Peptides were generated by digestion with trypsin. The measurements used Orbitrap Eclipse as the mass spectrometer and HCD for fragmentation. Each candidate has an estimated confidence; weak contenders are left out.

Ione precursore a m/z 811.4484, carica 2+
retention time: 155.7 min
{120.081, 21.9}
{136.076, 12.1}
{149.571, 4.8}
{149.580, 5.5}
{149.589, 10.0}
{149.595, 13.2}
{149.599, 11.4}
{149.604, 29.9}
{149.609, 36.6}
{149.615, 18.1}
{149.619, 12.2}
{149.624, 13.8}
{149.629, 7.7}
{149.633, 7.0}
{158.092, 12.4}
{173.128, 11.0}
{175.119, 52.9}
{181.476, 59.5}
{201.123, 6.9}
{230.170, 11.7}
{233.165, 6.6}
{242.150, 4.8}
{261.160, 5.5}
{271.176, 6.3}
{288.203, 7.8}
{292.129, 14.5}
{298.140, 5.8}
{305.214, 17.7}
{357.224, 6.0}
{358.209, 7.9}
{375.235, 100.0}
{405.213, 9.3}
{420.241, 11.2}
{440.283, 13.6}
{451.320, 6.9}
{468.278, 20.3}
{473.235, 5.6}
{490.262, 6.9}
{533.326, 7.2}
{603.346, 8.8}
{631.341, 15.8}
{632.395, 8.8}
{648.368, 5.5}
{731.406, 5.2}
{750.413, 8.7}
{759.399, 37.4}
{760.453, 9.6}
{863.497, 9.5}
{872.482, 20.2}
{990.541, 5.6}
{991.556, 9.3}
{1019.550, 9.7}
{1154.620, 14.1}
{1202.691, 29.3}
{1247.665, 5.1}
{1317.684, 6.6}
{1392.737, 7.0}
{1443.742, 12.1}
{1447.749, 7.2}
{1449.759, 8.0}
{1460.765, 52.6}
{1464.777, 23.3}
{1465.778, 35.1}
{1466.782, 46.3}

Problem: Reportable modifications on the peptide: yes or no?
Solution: Reportable modification: yes; a TMTpro tag on the N-terminus.

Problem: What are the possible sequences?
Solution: (+304.21)-YYQLFLDSLR - 99%

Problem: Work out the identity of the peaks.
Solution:
120.081	imm F
136.076	imm Y
158.092	y1-NH3
173.128	int(SL-CO)
175.119	y1
201.123	int(SL)
233.165	int(LF-CO)
242.150	int(QL)
261.160	int(LF)
271.176	y2-NH3
288.203	y2
292.129	int(YQ)
305.214	intact tag
357.224	y3-H2O
358.209	y3-NH3
375.235	y3
405.213	int(YQL)
440.283	a1
468.278	b1
473.235	y4-NH3
490.262	y4
603.346	y5
631.341	b2
731.406	a3
750.413	y6
759.399	b3
863.497	y7
872.482	b4
991.556	y8
1019.550	b5
1154.620	y9
1247.665	b7